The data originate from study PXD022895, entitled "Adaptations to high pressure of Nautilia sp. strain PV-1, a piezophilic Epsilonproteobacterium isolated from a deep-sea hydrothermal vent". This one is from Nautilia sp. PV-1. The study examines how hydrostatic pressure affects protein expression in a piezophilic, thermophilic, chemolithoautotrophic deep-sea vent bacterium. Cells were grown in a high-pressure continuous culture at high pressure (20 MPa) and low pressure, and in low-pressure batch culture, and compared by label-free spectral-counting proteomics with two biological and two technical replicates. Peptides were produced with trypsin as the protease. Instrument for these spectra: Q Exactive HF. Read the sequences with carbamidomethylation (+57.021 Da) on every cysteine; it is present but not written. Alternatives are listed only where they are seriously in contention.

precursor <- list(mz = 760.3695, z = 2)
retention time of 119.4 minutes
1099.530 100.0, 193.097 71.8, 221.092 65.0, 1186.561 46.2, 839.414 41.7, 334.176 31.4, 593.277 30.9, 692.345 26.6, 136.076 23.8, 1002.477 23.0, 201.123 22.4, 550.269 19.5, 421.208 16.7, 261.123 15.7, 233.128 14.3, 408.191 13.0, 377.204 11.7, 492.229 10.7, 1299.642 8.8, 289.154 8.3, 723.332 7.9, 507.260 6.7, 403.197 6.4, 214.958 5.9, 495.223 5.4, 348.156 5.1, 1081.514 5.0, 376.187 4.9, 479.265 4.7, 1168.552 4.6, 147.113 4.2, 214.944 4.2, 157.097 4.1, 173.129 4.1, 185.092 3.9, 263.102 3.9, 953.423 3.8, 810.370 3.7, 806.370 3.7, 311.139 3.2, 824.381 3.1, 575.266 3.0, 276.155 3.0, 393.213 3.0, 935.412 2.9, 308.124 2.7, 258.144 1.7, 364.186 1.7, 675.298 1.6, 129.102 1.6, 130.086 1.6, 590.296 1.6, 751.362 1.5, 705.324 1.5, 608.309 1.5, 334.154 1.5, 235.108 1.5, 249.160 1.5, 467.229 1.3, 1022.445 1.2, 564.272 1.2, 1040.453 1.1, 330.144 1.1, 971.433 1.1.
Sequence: GYLSPYFVTDTEK
Assignment confidence: high, 99%
Close rivals: none close
Formula: C71H102N14O23
Bonds covered: 11 of 12
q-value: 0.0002
Precursor neutral mass: 1518.724 Da
Order not fixed by the main ion series: G1-Y2
Peak assignments: 147.113 (y1+); 276.155 (y2+); 377.204 (y3+); 492.229 (y4+); 593.277 (y5+); 692.345 (y6+); 839.414 (y7+); 1002.477 (y8+); 1099.530 (y9+); 550.269 (y9++); 1186.561 (y10+); 1299.642 (y11+); 221.092 (b2+); 334.176 (b3+); 421.208 (b4+); 129.102 (y1-H2O+); 130.086 (y1-NH3+); 258.144 (y2-H2O+); 575.266 (y5-H2O+); 1081.514 (y9-H2O+); 1168.552 (y10-H2O+); 403.197 (b4-H2O+); 193.097 (a2+); 393.213 (a4+); 751.362 (prec-H2O++); 157.097 (SP-CO internal); 173.129 (LS-CO internal); 185.092 (SP internal); 201.123 (LS internal); 233.128 (PY-CO internal); 261.123 (PY internal); 311.139 (YF internal); 330.144 (SPY-H2O internal); 348.156 (SPY internal); 364.186 (YLS internal); 408.191 (PYF internal); 495.223 (SPYF internal); 507.260 (PYFV internal); 608.309 (PYFVT internal); 723.332 (PYFVTD internal); 136.076 (imm Y)